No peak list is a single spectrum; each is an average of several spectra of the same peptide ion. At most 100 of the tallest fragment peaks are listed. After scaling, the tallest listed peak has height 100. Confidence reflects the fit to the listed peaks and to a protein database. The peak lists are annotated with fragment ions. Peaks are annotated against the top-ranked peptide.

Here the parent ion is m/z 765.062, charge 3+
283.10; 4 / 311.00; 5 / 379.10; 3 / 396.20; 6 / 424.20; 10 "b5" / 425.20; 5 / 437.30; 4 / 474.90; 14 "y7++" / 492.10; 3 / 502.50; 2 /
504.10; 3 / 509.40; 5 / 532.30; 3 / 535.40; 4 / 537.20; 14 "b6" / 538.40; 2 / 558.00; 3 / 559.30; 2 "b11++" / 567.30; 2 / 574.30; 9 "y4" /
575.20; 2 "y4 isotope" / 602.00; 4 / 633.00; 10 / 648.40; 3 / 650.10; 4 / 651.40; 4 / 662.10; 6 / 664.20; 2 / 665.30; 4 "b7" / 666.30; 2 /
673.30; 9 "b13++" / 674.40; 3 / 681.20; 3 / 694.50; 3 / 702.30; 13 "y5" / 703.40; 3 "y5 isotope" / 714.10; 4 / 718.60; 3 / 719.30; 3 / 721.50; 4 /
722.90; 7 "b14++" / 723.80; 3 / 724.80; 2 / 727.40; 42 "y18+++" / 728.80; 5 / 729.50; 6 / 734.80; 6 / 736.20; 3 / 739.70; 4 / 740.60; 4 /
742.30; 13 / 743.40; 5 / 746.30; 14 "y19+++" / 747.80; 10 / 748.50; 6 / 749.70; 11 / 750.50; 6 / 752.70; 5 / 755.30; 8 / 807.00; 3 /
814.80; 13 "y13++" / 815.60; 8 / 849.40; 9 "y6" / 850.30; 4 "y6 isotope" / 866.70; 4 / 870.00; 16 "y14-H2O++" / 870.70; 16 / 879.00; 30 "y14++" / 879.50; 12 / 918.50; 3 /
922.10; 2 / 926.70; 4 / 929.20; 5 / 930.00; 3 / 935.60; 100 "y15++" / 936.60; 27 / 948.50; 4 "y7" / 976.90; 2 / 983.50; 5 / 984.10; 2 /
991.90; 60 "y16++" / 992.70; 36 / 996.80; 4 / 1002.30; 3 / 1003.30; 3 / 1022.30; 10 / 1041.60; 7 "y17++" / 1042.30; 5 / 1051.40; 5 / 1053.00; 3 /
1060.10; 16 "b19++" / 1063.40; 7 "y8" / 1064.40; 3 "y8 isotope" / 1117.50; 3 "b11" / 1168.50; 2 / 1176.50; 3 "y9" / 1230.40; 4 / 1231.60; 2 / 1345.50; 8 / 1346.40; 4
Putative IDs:
1) GGPVLLQDSHLIDVFQHFDR | confident, 99%
Modified residues: none
Elemental formula: C104H157N29O30
Monoisotopic mass: 2292.1651 Da
Bonds covered: 14 of 19
Protein match: Catalase (cta1, P55306)
Location: 32-51
Order taken from the database: D8-L11, H17-D19

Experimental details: Species of origin: Schizosaccharomyces pombe. Method used for fragmentation: CID. Fragment m/z values are accurate only to about 0.5.